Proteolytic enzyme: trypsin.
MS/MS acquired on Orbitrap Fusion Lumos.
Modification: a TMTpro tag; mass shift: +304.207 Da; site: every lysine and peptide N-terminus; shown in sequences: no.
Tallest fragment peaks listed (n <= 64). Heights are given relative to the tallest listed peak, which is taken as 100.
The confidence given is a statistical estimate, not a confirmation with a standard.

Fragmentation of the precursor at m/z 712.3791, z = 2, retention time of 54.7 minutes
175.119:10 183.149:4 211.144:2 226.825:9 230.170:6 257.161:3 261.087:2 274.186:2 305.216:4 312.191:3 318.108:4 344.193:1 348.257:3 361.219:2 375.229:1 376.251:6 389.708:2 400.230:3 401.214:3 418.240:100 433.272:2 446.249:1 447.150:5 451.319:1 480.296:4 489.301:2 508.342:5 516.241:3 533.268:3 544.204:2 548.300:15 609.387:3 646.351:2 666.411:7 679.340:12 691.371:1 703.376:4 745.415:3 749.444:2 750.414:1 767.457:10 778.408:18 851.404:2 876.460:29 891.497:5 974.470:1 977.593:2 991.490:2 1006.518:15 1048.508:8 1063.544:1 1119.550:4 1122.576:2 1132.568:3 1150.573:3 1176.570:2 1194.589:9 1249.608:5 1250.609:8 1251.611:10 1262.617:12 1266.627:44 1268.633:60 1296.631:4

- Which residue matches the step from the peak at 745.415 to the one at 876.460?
  A gap of 131.045 fits methionine (M), residue mass 131.040.

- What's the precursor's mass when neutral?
  In daltons, 1422.744, from (m/z − 1.00728) × 2.

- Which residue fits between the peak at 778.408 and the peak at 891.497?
  The two peaks differ by 113.089; this matches leucine or isoleucine (L/I), residue mass 113.084.

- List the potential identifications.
  AGDMVIDGSVR
Chance of being right: 99%

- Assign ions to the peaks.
  175.119 = y1, 274.186 = y2, 361.219 = y3, 418.240 = y4, 533.268 = y5, 646.351 = y6, 745.415 = y7, 876.460 = y8, 991.490 = y9, 1048.508 = y10, 376.251 = b1, 433.272 = b2, 548.300 = b3, 679.340 = b4, 778.408 = b5, 891.497 = b6, 1006.518 = b7, 1063.544 = b8, 1150.573 = b9, 257.161 = y2-NH3, 344.193 = y3-NH3, 400.230 = y4-H2O, 401.214 = y4-NH3, 516.241 = y5-NH3, 1132.568 = b9-H2O, 348.257 = a1, 750.414 = a5, 1122.576 = a9, 703.376 = precursor-H2O++, 305.216 = cleaved tag

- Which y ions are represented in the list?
  y1, y2, y3, y4, y5, y6, y7, y8, y9 and y10.